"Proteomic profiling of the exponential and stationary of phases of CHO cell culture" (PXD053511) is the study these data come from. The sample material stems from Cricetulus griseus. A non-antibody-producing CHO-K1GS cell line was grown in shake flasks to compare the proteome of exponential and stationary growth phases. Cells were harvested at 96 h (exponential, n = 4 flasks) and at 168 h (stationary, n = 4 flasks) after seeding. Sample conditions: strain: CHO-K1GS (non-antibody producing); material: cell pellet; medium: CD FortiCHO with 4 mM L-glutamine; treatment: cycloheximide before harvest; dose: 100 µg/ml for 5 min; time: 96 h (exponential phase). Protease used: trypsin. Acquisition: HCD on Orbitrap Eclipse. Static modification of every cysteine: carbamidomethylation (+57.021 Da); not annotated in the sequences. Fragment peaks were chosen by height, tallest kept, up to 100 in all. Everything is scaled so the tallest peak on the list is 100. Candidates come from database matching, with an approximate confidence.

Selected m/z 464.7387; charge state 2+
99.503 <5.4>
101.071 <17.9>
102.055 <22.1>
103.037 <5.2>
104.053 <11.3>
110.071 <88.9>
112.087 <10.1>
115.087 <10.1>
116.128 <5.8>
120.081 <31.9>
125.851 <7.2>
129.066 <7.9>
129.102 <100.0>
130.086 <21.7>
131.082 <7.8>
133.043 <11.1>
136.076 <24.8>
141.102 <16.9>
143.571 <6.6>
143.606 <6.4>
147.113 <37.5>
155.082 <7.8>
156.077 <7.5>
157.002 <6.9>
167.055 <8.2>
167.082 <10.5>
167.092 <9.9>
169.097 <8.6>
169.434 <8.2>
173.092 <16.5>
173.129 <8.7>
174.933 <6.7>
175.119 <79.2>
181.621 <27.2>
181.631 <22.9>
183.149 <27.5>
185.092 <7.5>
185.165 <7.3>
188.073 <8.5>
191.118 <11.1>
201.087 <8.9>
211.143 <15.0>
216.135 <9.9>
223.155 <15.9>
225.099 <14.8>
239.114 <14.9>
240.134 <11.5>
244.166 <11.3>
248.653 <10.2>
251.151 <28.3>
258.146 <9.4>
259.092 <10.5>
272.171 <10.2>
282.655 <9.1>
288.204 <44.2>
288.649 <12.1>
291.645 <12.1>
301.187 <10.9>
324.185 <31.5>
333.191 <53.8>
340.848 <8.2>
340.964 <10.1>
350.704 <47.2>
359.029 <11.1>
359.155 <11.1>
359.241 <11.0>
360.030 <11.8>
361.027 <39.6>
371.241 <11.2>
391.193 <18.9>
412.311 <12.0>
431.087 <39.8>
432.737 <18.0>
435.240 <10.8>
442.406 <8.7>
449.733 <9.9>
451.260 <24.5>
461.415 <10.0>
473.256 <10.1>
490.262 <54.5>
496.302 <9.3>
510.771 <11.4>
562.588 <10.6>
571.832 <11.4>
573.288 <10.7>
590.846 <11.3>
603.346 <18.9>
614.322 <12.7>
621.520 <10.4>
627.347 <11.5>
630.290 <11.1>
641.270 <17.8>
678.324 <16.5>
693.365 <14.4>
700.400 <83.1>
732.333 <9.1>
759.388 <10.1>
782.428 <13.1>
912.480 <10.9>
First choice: HLM[Oxidation]QDLR, tentative, 60%
Identified fragments: 110.07 imm(H); 175.12 y1; 288.20 y2; 251.15 b2; 432.74 parent-CH4SO(2+); 101.07 imm(Q); 641.27 b5; 678.32 y5; 223.16 a2; 614.32 y5-CH4SO; 104.05 imm(M); 112.09 imm(R-NH3)
Another precursor seems to contribute: HSKPGSVPIVSER, charge 3, m/z 464.93; its peaks: 225.10 b2; 391.19 y3; 490.26 y4; 603.35 y5; 693.37 b7; 700.40 y6